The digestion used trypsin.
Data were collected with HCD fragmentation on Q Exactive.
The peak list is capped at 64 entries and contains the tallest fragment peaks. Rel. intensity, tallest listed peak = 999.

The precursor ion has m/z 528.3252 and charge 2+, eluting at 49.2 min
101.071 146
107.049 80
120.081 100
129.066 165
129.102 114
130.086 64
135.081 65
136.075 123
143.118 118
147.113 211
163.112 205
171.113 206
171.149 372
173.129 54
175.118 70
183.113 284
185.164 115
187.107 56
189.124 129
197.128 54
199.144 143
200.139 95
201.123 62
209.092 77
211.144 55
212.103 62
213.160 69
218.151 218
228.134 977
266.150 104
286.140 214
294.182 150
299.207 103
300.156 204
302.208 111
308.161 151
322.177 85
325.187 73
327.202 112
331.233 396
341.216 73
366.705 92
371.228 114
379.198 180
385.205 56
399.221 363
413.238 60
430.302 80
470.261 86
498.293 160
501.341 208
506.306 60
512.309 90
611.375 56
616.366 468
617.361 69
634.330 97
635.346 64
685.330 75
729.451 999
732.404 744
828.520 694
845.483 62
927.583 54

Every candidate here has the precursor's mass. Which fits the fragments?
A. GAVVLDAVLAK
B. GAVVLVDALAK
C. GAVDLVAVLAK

Candidate A, GAVVLDAVLAK. Matched b and y fragment ions: 12 for A, 10 for B and 9 for C.

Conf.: 99%
Peaks accounted for: 147.113 (y1), 218.151 (y2), 331.233 (y3), 430.302 (y4), 501.341 (y5), 616.366 (y6), 729.451 (y7), 828.520 (y8), 927.583 (y9), 129.066 (b2), 228.134 (b3), 327.202 (b4), 129.102 (y1-18), 130.086 (y1-17), 201.123 (y2-17), 101.071 (a2), 200.139 (a3), 299.207 (a4), 143.118 (internal AV-28), 171.113 (internal AV), 171.149 (internal VV-28), 185.164 (internal VL-28), 199.144 (internal VV), 213.160 (internal VL), 286.140 (internal DAV), 300.156 (internal LDA), 399.221 (internal VLDA)
Probable co-eluting peptide: NPLPEFLAR (2+), giving 175.118 (y1), 212.103 (b2), 325.187 (b3), 506.306 (y4), 732.404 (y6), 845.483 (y7)